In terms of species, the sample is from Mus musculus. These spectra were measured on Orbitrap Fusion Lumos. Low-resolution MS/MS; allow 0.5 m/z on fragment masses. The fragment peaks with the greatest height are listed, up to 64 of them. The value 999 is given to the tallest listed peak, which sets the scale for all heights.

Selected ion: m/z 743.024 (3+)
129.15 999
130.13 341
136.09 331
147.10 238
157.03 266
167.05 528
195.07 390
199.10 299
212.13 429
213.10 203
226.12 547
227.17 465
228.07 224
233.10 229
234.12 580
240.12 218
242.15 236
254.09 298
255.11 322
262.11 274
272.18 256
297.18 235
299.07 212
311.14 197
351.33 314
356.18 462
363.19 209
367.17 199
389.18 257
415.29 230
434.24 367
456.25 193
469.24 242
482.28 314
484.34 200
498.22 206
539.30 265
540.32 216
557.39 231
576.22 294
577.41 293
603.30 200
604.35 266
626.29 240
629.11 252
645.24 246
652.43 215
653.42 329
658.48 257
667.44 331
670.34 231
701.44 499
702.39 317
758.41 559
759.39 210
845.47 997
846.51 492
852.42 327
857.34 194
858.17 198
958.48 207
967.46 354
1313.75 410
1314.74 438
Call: SS(ph)PYGTLKPEEISGPGLAESK
Match probability: 0.70
Alternatives: SSPYGT(ph)LKPEEISGPGLAESK, probability 0.15; S(ph)SPYGTLKPEEISGPGLAESK, probability 0.05
Protein: Protein PRRC2B (Prrc2b, Q7TPM1)
Organism: Mus musculus
Ions assigned under the best match: y1-H2O at 129.15 | imm(Y) at 136.09 | y1 at 147.10 | b2-H3PO4 at 157.03 | y2 at 234.12 | b3-H3PO4 at 254.09 | b2 at 255.11 | y7++ at 351.33 | y3 at 363.19 | y4 at 434.24 | y6 at 604.35 | b11-H2O++ or y18+++ at 626.29 | a6 at 645.24 | y19+++ at 658.48 | y7 at 701.44 | y8 at 758.41 | y8 13C at 759.39 | y9 at 845.47 | y9 13C at 846.51 | y17++ at 857.34 | y10 at 958.48 | y13 at 1313.75